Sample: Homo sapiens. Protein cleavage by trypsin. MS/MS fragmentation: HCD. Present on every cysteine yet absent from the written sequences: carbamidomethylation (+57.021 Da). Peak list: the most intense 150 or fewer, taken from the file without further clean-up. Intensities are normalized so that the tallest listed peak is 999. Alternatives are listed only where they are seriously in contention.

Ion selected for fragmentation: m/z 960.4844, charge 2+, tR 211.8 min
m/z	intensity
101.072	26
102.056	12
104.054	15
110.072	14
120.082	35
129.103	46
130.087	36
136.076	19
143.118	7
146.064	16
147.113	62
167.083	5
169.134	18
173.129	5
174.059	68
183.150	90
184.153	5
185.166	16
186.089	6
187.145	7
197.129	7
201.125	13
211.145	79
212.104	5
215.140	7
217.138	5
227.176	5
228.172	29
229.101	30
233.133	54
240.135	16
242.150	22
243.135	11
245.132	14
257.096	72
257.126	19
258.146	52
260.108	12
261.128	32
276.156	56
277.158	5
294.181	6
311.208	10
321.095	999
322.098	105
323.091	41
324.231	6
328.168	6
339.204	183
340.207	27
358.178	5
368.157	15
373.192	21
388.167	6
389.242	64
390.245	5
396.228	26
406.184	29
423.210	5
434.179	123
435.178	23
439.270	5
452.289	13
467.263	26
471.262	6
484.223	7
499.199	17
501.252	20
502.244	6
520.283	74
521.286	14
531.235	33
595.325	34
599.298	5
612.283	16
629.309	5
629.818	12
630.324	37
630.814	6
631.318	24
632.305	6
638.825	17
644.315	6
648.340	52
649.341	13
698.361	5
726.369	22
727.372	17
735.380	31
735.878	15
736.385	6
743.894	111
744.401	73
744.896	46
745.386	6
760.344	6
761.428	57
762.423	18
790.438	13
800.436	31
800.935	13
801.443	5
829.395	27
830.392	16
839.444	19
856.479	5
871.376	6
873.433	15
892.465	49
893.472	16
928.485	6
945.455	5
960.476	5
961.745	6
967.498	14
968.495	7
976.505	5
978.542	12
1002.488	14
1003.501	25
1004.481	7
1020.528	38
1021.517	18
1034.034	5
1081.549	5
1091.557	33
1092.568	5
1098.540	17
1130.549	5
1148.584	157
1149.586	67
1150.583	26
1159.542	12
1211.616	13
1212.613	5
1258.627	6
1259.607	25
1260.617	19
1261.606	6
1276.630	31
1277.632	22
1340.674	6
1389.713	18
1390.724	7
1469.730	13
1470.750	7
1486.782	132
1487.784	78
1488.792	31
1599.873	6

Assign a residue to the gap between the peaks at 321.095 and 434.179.
The gap comes to 113.084. The residue that fits is leucine or isoleucine (L/I), residue mass 113.084.

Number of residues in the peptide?
16 residues in total.

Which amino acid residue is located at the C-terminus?
Lysine, K.

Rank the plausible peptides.
[+42.0106]-MM[+15.9949]LPLQGAQMLQMLEK (95%); alternatively [+42.0106]-M[+15.9949]MLPLQGAQMLQMLEK (5%)
The doubt is over which residue is modified.

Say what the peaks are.
y1 +K 147.11 | y2 +E 276.16 | y3 +L 389.24 | y4 +M 520.28 | y5 +Q 648.34 | y6 +L 761.43 | y7 +M 892.47 | y8 +Q 1020.53 | y9 +A 1091.56 | y10 +G 1148.58 | y11 +Q 1276.63 | y11 2+ 638.83 | y13 +PL 1486.78 | y13 2+ 743.89 | y14 +L 1599.87 | y14 2+ 800.44 | b1 +[+42.0106]-M 174.06 | b2 +M[+15.9949] 321.10 | b3 +L 434.18 | b4 +P 531.24 | b5 +L 644.32 | b7 +QG 829.40 | b10 +AQM 1159.54 | y1-H2O 129.10 | y1-NH3 130.09 | y2-H2O 258.15 | y5-H2O 630.32 | y5-NH3 631.32 | y8-NH3 1003.50 | y11-H2O 1258.63 | y11-NH3 1259.61 | y11-H2O 2+ 629.82 | y13-NH3 2+ 735.38 | b2-CH4SO 257.10 | a1 146.06 | a3 406.18 | prec-CH4SO 2+ 928.49 | prec 2+ 960.48 | internal LP-CO 183.15 | internal QG 186.09 | internal LP 211.15 | internal LE-CO 215.14 | internal ML-CO 217.14 | internal M[+15.9949]L-CO 233.13 | internal LQ 242.15 | internal LE 243.14 | internal ML 245.13 | internal QGA 257.13 | internal QM 260.11 | internal M[+15.9949]L 261.13 | internal LPL 324.23 | internal PLQ 339.20 | internal M[+15.9949]LP 358.18 | internal QML 373.19 | internal GAQM 388.17 | internal PLQG 396.23 | internal LPLQ 452.29 | internal PLQGA 467.26 | internal M[+15.9949]LPL 471.26 | internal QMLQ 501.25 | internal PLQGAQ 595.33 | immonium Q 101.07 | immonium E 102.06 | immonium M 104.05 | internal LP-CO M+1 184.15 | y2 M+1 277.16 | b2 M+1 322.10 | internal PLQ M+1 340.21 | y3 M+1 390.25 | y4 M+1 521.29 | y5 M+1 649.34 | y13-NH3 2+ M+1 735.88 | y13-NH3 2+ M+2 736.39 | y13 2+ M+1 744.40 | y13 2+ M+2 744.90 | y14 2+ M+1 800.94 | y14 2+ M+2 801.44 | b7 M+1 830.39 | y7 M+1 893.47 | y9 M+1 1092.57 | y10 M+1 1149.59 | y10 M+2 1150.58 | y11-NH3 M+1 1260.62 | y11 M+1 1277.63 | y13 M+1 1487.78 | y13 M+2 1488.79

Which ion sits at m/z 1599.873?
At m/z 1599.873: y14, corresponding to the last 14 residues (LPLQGAQMLQMLEK), charge 1+.

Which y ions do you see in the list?
y1, y2, y3, y4, y5, y6, y7, y8, y9, y10, y11, y13 and y14.

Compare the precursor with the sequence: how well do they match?
Theoretical m/z = 960.4767, thus error = +8.0 ppm.

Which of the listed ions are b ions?
b1, b2, b3, b4, b5, b7 and b10.